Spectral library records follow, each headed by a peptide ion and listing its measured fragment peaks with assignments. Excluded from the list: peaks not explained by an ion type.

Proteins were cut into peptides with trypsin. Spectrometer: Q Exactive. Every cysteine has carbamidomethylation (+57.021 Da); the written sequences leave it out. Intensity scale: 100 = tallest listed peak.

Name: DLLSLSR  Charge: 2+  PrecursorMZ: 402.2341
112.086 2 immonium R-NH3
158.092 5 y1-NH3
175.118 14 y1
201.123 100 a2
229.118 13 b2
245.124 10 y2-NH3
262.151 3 y2
358.207 2 y3-NH3
375.233 5 y3
462.266 46 y4
557.342 3 y5-H2O
558.329 3 y5-NH3
575.349 48 y5
Chance of being right: 0.90

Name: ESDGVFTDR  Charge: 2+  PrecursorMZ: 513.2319
72.081 17 immonium V
84.045 5 immonium E-H2O
88.040 9 immonium D
102.055 8 a1
120.081 4 immonium F
158.093 2 y1-NH3
173.056 3 internal DG
175.119 20 y1
189.087 6 a2
199.072 12 b2-H2O
203.066 1 internal SD
217.083 3 b2
221.129 2 internal FT-CO
249.124 1 internal FT
260.088 5 internal SDG
290.146 5 y2
314.099 9 b3-H2O
371.120 23 b4-H2O
374.167 4 y3-NH3
391.194 22 y3
520.252 5 y4-H2O
521.233 5 y4-NH3
538.263 100 y4
637.331 9 y5
694.353 31 y6
809.380 18 y7
896.418 6 y8
Chance of being right: 0.99